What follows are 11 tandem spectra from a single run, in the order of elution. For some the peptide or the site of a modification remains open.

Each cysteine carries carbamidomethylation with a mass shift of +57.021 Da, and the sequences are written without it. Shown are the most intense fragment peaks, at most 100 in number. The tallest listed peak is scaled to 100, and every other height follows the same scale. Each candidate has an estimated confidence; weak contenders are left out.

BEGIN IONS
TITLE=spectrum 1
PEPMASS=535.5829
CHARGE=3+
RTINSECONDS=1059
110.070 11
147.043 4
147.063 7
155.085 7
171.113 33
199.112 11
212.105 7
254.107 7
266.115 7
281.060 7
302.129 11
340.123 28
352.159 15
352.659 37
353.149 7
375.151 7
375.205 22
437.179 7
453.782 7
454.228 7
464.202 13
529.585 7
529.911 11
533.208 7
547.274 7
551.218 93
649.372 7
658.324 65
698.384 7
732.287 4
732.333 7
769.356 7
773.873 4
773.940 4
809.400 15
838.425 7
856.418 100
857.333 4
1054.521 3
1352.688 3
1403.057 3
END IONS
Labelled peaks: y3 = 375.205; y6 = 658.324; y8 = 856.418; y10 = 1054.521; b3 = 340.123; b4 = 437.179; b5 = 551.218; b5-H2O = 533.208; b7-NH3 = 732.287; prec-H2O(3+) = 529.585; prec-NH3(3+) = 529.911; immonium H = 110.070
Potential peptides:
1. HSDPNPTPTPGEPMK [90%]
Formula: C68H105N19O24S | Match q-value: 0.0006 | Protein match: Oil body-associated protein 2C (LOC101492455, A0A1S2XCR9) | Position in protein: 15-29 | Order taken from the database: H1-D3, P6-T7, P8-T9, P10-E12, P13-K15

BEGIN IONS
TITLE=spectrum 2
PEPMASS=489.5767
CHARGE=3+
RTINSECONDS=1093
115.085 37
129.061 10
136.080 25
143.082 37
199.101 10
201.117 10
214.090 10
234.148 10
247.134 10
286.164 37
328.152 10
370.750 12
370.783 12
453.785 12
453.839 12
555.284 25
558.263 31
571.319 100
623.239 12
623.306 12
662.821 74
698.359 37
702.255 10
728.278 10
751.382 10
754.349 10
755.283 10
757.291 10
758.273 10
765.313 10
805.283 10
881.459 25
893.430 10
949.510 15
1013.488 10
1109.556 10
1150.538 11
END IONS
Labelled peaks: y5 = 571.319; y5(2+) = 286.164; y8 = 949.510; y9 = 1109.556; y9(2+) = 555.284; y11(2+) = 662.821; b2 = 143.082; b7-H2O = 765.313; a2 = 115.085
Potential peptides:
1. AASQCQHLPEAVR [90%]
Formula: C60H99N21O20S | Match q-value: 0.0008 | Protein match: Uncharacterized protein LOC101502359 (LOC101502359, A0A1S3E9F4) | Position in protein: 1089-1101 | Order taken from the database: S3-Q4, Q6-L8, P9-R13

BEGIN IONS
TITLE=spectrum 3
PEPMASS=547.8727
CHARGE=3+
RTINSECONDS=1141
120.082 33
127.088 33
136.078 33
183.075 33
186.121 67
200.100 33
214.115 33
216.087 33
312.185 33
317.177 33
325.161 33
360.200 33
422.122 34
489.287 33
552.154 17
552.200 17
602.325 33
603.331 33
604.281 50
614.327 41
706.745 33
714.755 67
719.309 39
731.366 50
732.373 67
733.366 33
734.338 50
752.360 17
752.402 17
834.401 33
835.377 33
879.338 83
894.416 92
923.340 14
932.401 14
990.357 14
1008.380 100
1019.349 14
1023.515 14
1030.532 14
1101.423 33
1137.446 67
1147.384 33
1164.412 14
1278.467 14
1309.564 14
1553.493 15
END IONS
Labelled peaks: y4 = 604.281; y5 = 719.309; y6 = 879.338; y7 = 1008.380; y10(2+) = 714.755; b2 = 214.115; a2 = 186.121; immonium Y = 136.078
Potential peptides:
1. NVCMEECDEYHR [99%]
Formula: C64H96N20O25S3 | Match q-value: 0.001 | Protein match: Sucrose-binding protein-like (LOC101499776, A0A1S2XVJ8) | Position in protein: 54-65 | Order taken from the database: N1-V2, C3-E5, E9-R12

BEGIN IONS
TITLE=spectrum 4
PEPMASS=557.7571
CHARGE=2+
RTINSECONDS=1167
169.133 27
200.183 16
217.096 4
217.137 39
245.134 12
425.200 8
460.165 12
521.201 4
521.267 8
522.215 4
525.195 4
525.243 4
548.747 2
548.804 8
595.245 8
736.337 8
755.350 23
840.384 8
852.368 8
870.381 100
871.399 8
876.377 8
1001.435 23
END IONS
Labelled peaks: y6 = 755.350; y7 = 870.381; y8 = 1001.435; b2 = 245.134; y4-H2O = 521.267; y7-H2O = 852.368; a2 = 217.137; prec-H2O(2+) = 548.747; internal DSEQ = 460.165
Potential peptides:
1. LMDSEQYTK [90%]
Formula: C47H75N11O18S | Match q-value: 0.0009 | Protein match: Glycine cleavage system H protein (LOC101499407, A0A1S2YJ65) | Position in protein: 138-146 | Order taken from the database: S4-K9

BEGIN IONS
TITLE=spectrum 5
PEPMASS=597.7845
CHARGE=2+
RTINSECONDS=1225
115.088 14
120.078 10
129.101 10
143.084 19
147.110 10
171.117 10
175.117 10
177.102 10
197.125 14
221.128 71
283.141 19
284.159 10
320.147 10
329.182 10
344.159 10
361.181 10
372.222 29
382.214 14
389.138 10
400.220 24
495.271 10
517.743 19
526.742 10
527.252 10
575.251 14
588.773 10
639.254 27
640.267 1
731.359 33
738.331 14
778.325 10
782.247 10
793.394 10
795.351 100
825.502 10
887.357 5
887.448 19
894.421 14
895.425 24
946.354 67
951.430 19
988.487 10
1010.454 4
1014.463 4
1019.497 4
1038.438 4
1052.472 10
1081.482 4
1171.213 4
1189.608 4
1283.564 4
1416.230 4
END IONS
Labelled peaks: y1 = 175.117; y3 = 361.181; y5 = 639.254; y6 = 738.331; y7 = 795.351; y8 = 894.421; y9 = 951.430; y10 = 1052.472; y10(2+) = 526.742; b2 = 143.084; b5 = 400.220; y3-NH3 = 344.159; y7-NH3 = 778.325; y10-CH4SO = 988.487; y10-H2O(2+) = 517.743; b4-H2O = 283.141; b5-H2O = 382.214; a2 = 115.088; a5 = 372.222; prec-H2O(2+) = 588.773; internal ATGV = 329.182
Potential peptides:
1. AATGVGVMM(+15.99)ADR [60%]
2. AATGVGVM(+15.99)MADR [40%]
The peaks do not settle the modification site.
Protein match: S-(hydroxymethyl)glutathione dehydrogenase (LOC101507053, A0A1S2XSG1) | Position in protein: 118-129

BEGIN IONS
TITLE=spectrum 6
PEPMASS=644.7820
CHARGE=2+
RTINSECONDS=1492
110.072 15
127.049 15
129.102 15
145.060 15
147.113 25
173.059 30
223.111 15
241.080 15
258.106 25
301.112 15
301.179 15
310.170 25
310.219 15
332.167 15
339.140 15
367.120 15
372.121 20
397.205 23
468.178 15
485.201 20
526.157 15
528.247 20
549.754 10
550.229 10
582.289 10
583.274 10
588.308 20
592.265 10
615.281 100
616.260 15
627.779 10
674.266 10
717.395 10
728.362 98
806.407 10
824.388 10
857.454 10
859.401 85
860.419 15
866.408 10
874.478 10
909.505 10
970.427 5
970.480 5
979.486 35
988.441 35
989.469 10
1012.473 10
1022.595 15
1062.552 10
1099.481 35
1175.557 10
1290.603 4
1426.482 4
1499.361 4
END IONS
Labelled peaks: y1 = 147.113; y3 = 397.205; y4 = 528.247; y5 = 615.281; y6 = 728.362; y7 = 859.401; y8 = 988.441; y10(2+) = 616.260; b2 = 173.059; b3 = 301.112; y1-H2O = 129.102; y8-H2O = 970.427; y9-NH3 = 1099.481; y9-H2O(2+) = 549.754; a2 = 145.060; internal QE = 258.106
Potential peptides:
1. GDQEMISMSYK [99%]
Formula: C53H85N13O20S2 | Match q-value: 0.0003 | Protein match: Pyruvate kinase (LOC101498888, A0A1S2XJJ5) | Position in protein: 119-129 | Order taken from the database: S9-Y10

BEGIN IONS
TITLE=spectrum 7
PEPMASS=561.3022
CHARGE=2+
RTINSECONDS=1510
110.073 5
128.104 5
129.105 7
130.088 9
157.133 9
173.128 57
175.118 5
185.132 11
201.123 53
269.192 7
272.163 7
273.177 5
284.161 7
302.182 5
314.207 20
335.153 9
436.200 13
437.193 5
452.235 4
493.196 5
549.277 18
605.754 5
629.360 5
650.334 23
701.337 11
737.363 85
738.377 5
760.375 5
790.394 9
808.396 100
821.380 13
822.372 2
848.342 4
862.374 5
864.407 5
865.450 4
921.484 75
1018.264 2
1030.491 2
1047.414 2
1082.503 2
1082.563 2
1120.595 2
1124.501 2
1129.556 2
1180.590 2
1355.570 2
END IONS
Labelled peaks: y1 = 175.118; y2 = 335.153; y3 = 436.200; y4 = 549.277; y5 = 650.334; y6 = 737.363; y7 = 808.396; y8 = 921.484; b2 = 201.123; b3 = 314.207; y7-H2O = 790.394; y8-H2O(2+) = 452.235; a2 = 173.128; internal IAS = 272.163
Potential peptides:
1. SIIASTLTCR [99%]
Formula: C46H84N14O16S | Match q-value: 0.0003 | Protein match: Glucose-6-phosphate 1-dehydrogenase (LOC101503278, A0A1S2XU14) | Position in protein: 173-182 | Order taken from the database: S1-I2

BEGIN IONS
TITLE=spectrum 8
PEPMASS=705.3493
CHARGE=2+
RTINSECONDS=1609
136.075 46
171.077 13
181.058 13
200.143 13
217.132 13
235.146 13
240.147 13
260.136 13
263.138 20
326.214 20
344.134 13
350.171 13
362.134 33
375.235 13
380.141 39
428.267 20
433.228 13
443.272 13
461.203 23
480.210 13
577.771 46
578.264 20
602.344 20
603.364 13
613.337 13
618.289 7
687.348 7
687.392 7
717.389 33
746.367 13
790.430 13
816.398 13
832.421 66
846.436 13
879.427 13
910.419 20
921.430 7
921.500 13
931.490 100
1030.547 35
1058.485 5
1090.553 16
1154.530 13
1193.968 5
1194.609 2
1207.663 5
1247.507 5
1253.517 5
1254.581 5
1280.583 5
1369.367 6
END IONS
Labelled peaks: y3 = 375.235; y7 = 717.389; y8 = 832.421; y9 = 931.490; y10 = 1030.547; b3 = 380.141; b3-H2O = 362.134; b4-H2O = 461.203; internal YV = 263.138; internal SYV = 350.171; immonium Y = 136.075
Potential peptides:
1. ESYVVDDAGVLSR [90%]
Formula: C60H96N16O23 | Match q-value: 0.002 | Protein match: UPF0603 protein At1g54780, chloroplastic (LOC101509826, A0A1S2XWT9) | Position in protein: 101-113 | Order taken from the database: E1-Y3, D7-V10, L11-R13

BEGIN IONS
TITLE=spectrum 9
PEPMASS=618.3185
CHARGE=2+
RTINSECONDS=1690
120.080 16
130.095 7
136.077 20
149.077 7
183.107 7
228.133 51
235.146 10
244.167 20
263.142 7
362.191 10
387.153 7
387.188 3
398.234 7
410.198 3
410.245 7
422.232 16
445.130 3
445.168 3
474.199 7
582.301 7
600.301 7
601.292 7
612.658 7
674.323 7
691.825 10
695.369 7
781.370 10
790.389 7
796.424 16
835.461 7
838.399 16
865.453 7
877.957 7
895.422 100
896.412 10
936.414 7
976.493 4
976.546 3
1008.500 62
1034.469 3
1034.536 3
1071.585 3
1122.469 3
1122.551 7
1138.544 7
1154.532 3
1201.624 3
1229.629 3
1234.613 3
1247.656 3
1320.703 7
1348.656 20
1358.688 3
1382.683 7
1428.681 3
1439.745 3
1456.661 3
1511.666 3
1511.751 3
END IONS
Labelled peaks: y4 = 422.232; y7 = 781.370; y8 = 838.399; y9 = 895.422; y10 = 1008.500; y11 = 1122.551; b2 = 228.133; b4 = 398.234
Potential peptides:
1. LNIGGMDISSTK [99%]
Formula: C51H90N14O19S | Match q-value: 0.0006 | Protein match: Probable inactive shikimate kinase like 2, chloroplastic isoform X1 (LOC101488496, A0A3Q7XX36) | Position in protein: 70-81 | Order taken from the database: M6-I8, S9-K12

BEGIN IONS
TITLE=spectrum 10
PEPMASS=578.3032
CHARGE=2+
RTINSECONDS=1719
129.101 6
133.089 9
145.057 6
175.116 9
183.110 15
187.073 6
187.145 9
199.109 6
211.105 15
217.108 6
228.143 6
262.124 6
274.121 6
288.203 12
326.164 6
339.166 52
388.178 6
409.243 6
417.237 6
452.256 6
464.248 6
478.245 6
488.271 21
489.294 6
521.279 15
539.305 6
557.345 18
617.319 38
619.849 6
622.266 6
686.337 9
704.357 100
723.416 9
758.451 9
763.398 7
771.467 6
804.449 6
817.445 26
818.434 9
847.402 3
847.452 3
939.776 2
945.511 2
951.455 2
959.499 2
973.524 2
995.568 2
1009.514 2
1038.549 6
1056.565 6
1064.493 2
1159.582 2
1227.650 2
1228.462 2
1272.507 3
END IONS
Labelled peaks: y1 = 175.116; y2 = 288.203; y3 = 417.237; y5 = 617.319; y6 = 704.357; y7 = 817.445; y8 = 945.511; b2 = 211.105; b3 = 339.166; b4 = 452.256; y6-H2O = 686.337; y8-H2O(2+) = 464.248; b5-H2O = 521.279; a2 = 183.110
Potential peptides:
1. (-17.03)-QVQLSEAEIR [99%]
Formula: C49H82N14O18 | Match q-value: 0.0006 | Protein match: Serine/threonine-protein phosphatase (LOC101511217, A0A1S2XWD9) | Position in protein: 23-32 | Order taken from the database: Q1-V2, E6-A7

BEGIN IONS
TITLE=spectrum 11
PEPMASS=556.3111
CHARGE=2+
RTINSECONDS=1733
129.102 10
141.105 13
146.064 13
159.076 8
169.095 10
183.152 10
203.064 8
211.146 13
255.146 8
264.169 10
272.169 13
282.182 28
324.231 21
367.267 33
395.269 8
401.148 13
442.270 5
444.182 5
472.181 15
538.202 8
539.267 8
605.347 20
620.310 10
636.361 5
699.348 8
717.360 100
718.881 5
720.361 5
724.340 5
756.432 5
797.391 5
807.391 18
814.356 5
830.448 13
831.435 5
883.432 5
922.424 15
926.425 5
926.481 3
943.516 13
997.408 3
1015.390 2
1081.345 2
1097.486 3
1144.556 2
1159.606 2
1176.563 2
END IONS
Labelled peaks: y6 = 620.310; y7 = 717.360; y8 = 830.448; y9 = 943.516; b2 = 169.095; b3 = 282.182; b4 = 395.269; y1-H2O = 129.102; y7-H2O = 699.348; b3-H2O = 264.169; a2 = 141.105; internal PL = 211.146; internal PLI = 324.231; internal PGMD = 401.148
Potential peptides:
1. APLIPGMDAVK [90%]
Formula: C50H86N12O14S | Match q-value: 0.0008 | Protein match: Homoserine kinase (LOC101501799, A0A1S2XYL7) | Position in protein: 294-304 | Order taken from the database: A1-P2, G6-K11

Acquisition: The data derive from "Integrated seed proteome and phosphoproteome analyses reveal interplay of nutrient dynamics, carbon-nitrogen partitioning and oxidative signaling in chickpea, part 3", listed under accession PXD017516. The sample is from Cicer arietinum. The peptides result from digestion with trypsin. Instrument: TripleTOF 6600.